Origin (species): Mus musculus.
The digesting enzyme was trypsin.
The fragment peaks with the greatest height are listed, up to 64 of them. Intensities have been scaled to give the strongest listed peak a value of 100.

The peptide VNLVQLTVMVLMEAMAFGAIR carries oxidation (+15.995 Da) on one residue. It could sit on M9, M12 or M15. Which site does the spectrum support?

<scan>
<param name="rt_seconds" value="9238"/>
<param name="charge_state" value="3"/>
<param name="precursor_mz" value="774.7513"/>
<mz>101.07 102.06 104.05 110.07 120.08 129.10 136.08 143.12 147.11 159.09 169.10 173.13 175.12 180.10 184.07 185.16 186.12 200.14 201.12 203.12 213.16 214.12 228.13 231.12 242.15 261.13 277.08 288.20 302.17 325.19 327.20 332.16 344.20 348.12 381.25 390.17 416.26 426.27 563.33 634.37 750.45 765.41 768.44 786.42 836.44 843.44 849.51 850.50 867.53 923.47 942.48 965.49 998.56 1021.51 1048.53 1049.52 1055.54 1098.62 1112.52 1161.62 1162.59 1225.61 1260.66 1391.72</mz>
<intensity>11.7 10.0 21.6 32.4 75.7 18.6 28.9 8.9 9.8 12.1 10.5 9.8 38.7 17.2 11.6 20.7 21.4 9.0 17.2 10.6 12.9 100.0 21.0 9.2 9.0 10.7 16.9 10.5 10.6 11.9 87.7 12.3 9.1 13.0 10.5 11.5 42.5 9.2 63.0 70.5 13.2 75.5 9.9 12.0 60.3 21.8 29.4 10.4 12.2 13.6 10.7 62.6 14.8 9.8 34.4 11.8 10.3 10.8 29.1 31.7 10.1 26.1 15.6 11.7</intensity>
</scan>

M12 is the site: VNLVQLTVMVLM[Oxidation]EAMAFGAIR. What is seen for b9 at 998.56, y10 at 1112.52 and y11 at 1225.61 fits M12 and does not fit M9. y7 at 765.41, y8 at 836.44 and y9 at 965.49 will fit M12 but will not fit M15.

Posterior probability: 0.99
Fragment matches:
  214.12 b2
  327.20 b3
  120.08 immonium F
  765.41 y7
  634.37 y6
  563.33 y5
  965.49 y9
  836.44 y8
  416.26 y4
  175.12 y1
  1048.53 y10-CH4SO
  1161.62 precursor^2
  849.51 b8-H2O
  1112.52 y10
  1225.61 y11
  104.05 immonium M
  186.12 a2
  228.13 internal-NL
  185.16 internal-LV-CO
  201.12 internal-TV
  277.08 internal-M[Oxidation]E
  998.56 b9
  750.45 b7-H2O
  348.12 internal-M[Oxidation]EA
  213.16 internal-LV
  332.16 internal-TVM
  867.53 b8
  101.07 immonium Q
  1391.72 y13-CH4SO
  390.17 internal-LM[Oxidation]E
  261.13 internal-LM[Oxidation]
  203.12 internal-VM-CO
  288.20 y2
  850.50 b8-NH3
  102.06 immonium E
  173.13 internal-TV-CO
  426.27 b4
  231.12 internal-VM
  344.20 internal-MVL
  200.14 internal-NL-CO
  242.15 internal-QL